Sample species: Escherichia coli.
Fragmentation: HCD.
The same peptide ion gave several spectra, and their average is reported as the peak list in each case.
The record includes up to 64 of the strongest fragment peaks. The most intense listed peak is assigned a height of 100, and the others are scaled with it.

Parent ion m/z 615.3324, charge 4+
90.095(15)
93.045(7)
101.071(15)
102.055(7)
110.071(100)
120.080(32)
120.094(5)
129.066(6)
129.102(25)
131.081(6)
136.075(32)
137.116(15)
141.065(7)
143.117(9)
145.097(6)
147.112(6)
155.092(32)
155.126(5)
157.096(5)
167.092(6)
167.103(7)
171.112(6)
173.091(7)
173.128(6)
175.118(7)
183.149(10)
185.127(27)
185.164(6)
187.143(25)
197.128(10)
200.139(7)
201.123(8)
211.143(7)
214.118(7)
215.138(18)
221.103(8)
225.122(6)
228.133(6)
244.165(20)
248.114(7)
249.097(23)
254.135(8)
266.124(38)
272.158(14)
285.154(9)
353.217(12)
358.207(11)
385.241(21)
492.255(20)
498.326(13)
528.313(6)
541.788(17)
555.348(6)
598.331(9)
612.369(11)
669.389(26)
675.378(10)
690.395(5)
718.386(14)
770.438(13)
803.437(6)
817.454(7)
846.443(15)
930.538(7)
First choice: HQPLLEQHVLYATGTTGNLISR[Label:13C(6)15N(4)], high, 99%
Elemental formula: C102[13C]6H174N28[15N]4O33 | Calculated monoisotopic mass: 2457.3004 Da | Residues whose order the peaks leave open: H1-Q2, P3-E6, Y11-T15
Peaks accounted for: 101.071 imm Q | 102.055 imm E | 110.071 imm H | 136.075 imm Y | 145.097 int AT-CO | 173.091 int AT | 173.128 int IS-CO | 183.149 int PL-CO | 185.127 y1+ | 200.139 int NL-CO | 201.123 int IS | 211.143 int PL | 228.133 int NL | 248.114 b2-H2O+ | 249.097 b2-NH3+ | 266.124 b2+ | 272.158 y2+ | 285.154 int GNL | 385.241 y3+ | 492.255 b8++ | 498.326 y4+ | 541.788 b9++ | 598.331 b10++ | 612.369 y5+ | 669.389 y6+ | 690.395 a6+ | 718.386 b6+ | 770.438 y7+ | 846.443 b7+